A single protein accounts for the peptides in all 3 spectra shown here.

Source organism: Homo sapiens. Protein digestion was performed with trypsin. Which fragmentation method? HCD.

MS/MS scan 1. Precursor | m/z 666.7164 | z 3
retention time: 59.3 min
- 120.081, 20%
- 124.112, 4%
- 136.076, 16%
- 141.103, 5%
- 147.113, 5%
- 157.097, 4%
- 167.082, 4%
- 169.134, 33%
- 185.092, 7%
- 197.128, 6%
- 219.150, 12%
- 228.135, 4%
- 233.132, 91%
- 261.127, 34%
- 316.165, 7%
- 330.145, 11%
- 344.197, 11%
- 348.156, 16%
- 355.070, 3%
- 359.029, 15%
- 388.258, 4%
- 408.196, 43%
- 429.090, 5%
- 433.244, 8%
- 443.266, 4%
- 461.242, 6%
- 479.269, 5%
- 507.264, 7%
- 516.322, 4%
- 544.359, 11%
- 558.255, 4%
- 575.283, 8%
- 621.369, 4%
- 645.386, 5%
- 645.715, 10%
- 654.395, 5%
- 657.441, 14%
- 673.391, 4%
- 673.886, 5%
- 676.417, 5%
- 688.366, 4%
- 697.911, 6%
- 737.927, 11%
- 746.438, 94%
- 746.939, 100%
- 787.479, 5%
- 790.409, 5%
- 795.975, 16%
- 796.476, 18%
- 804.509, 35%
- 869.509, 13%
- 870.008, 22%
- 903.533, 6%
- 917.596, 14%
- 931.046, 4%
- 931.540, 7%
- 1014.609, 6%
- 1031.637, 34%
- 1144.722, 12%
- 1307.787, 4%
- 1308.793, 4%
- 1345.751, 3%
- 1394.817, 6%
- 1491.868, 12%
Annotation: 120.081 immonium F, 136.076 immonium Y, 147.113 y1, 157.097 int. PS-CO, 167.082 int. PS-H2O, 185.092 int. PS, 197.128 b2-CH4SO, 228.135 int. IN, 233.132 a2, 261.127 b2, 330.145 int. PSY-H2O, 344.197 b3-CH4SO, 348.156 int. PSY, 388.258 y3, 408.196 b3, 443.266 b4-CH4SO, 461.242 int. PSYI, 479.269 a4, 507.264 b4, 516.322 y8++, 544.359 y4, 575.283 int. PSYIN, 645.386 precursor-CH4SO+++, 645.715 precursor-CH4SO+++ iso1, 654.395 y10++, 657.441 y5, 688.366 int. PSYINI, 697.911 y11++, 737.927 y12-NH3++, 746.438 y12++, 746.939 y12++ iso1, 787.479 y6-NH3, 790.409 b7-CH4SO, 795.975 y13++, 796.476 y13++ iso1, 804.509 y6, 869.509 y14++, 870.008 y14++ iso1, 917.596 y7, 1014.609 y8-NH3, 1031.637 y8, 1144.722 y9, 1307.787 y10, 1308.793 y10 iso1, 1394.817 y11, 1491.868 y12
Peptide matches:
* M[Oxidation]IFVPSYINIFLRLQK | 0.99

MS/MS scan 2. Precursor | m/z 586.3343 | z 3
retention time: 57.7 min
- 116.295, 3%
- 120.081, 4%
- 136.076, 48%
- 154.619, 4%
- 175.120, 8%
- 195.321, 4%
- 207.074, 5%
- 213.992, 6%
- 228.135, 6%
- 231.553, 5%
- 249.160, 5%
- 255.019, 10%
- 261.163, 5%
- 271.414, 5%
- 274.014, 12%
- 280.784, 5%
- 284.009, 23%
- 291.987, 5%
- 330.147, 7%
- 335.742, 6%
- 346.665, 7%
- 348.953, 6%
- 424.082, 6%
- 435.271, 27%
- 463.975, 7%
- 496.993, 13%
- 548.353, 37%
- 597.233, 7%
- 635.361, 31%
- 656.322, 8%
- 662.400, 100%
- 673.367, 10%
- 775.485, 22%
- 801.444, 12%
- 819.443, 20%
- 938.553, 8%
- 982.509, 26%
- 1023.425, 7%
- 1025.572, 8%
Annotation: 120.081 immonium F, 136.076 immonium Y, 175.120 y1, 228.135 int. IN, 435.271 y3, 548.353 y4, 635.361 b5, 662.400 y5, 775.485 y6, 801.444 b7-H2O, 819.443 b7, 938.553 y7, 982.509 b8, 1025.572 y8
Peptide matches:
* KM[Oxidation]IFVPSYINIFLR | 0.99

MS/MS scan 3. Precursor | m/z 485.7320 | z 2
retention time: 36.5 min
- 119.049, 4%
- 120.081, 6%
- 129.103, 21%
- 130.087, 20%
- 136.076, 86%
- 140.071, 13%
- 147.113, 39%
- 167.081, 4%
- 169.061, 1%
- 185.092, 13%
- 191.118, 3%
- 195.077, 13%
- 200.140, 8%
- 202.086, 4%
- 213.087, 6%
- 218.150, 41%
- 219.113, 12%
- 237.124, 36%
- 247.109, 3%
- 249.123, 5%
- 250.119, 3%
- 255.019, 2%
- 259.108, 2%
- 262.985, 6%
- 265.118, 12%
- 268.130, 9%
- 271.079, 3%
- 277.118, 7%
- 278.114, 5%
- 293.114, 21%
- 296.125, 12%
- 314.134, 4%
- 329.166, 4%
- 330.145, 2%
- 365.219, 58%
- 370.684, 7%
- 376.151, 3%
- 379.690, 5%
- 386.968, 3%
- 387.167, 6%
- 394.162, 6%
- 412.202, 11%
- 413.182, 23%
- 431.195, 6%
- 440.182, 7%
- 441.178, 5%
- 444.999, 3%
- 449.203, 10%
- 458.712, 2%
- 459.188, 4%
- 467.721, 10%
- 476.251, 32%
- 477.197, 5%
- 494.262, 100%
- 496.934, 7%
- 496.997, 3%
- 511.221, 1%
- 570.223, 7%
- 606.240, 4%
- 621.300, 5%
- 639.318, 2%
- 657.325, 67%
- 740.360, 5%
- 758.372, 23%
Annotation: 120.081 immonium F, 129.103 y1-H2O, 130.087 y1-NH3, 136.076 immonium Y, 147.113 y1, 185.092 a2, 191.118 int. FA-CO, 195.077 b2-H2O, 200.140 y2-H2O, 213.087 b2, 218.150 y2, 219.113 int. FA, 237.124 int. TY-CO, 247.109 int. TY-H2O, 249.123 int. EF-CO, 259.108 int. EF-H2O, 265.118 int. TY, 277.118 int. EF, 293.114 int. YE, 296.125 b3-H2O, 314.134 b3, 329.166 y5++, 365.219 y3, 370.684 y6-H2O++, 376.151 int. TYE-H2O, 379.690 y6++, 394.162 int. TYE, 440.182 int. YEF, 449.203 a4, 459.188 b4-H2O, 476.251 y4-H2O, 477.197 b4, 494.262 y4, 511.221 int. YEFA, 606.240 b5, 639.318 y5-H2O, 657.325 y5, 740.360 y6-H2O, 758.372 y6
Peptide matches:
* [Gln->pyro-Glu]-QTTYEFAK | 0.99

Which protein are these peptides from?
17-beta-hydroxysteroid dehydrogenase 13 (HSD17B13, Q7Z5P4).

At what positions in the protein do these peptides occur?
QTTYEFAK (51-58), KMIFVPSYINIFLR (255-268), MIFVPSYINIFLRLQK (256-271).

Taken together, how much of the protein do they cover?
They account for 25 of the protein's 300 residues (8%).